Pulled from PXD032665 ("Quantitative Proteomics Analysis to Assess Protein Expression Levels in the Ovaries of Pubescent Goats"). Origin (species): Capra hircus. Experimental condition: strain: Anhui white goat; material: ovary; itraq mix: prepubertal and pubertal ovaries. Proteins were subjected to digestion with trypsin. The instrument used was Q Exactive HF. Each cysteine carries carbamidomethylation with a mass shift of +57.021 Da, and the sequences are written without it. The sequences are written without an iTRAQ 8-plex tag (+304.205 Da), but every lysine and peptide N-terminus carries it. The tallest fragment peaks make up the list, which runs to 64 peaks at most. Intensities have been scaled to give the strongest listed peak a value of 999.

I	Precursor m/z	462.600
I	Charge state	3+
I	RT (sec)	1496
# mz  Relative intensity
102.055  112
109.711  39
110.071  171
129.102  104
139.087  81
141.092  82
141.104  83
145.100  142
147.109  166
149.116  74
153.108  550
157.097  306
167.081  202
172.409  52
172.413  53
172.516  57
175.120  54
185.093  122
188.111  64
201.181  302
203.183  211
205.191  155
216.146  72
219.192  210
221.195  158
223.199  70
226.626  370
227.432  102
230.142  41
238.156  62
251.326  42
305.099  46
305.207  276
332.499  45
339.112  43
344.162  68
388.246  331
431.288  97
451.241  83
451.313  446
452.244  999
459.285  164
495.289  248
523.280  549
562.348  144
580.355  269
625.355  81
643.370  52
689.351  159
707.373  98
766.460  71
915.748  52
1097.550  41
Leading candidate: M[Oxidation]APSVEK
How sure: high, 99%
Modified residues: oxidation on M1
Intensity explained: 40%
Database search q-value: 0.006
Measured neutral mass: 1384.778 Da
Order not shown by the fragments: S4-V5
Marked peaks: {"imm(E)": 102.06, "whole tag": 305.21, "y(1)+": 451.31, "b(1)+": 452.24, "b(2)-CH4SO+": 459.29, "a(2)+": 495.29, "b(2)+": 523.28, "y(2)-H2O+": 562.35, "y(2)+": 580.36, "b(4)-CH4SO+": 643.37, "b(4)-H2O+": 689.35, "y(4)+": 766.46}